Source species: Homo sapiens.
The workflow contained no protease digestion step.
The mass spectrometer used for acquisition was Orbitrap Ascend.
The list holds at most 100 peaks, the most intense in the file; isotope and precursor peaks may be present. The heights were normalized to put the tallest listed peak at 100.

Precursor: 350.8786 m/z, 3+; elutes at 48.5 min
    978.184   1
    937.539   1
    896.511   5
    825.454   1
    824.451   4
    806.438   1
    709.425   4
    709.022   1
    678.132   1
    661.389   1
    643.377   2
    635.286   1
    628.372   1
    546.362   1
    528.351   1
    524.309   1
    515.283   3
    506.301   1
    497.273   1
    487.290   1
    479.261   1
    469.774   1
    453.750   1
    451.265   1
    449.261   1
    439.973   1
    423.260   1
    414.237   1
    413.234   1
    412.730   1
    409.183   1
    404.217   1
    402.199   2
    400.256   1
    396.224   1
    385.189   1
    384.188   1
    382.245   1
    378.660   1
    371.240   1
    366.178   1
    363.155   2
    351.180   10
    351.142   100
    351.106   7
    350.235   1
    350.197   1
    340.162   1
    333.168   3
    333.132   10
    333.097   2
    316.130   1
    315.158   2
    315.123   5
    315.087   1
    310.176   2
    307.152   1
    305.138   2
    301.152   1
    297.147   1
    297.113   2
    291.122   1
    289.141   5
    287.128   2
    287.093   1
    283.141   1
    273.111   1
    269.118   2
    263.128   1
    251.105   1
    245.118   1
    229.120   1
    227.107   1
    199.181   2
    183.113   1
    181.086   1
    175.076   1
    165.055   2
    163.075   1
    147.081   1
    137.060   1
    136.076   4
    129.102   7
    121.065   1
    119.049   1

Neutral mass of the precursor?
Subtract 1.00728 from the m/z and multiply the result by 3: 1049.614 Da.

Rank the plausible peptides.
IIDGKTLKY
Confidence: 99%

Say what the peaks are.
709.425,y6
136.076,imm(Y)
824.451,y7
310.176,y2
199.181,a2
937.539,y8
147.081,y2-NH3^2
524.309,y4
412.730,y7^2
806.438,y7-H2O
506.301,y4-H2O
628.372,b6
404.217,y7-NH3^2
423.260,y3
825.454,y7 iso1

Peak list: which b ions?
b6.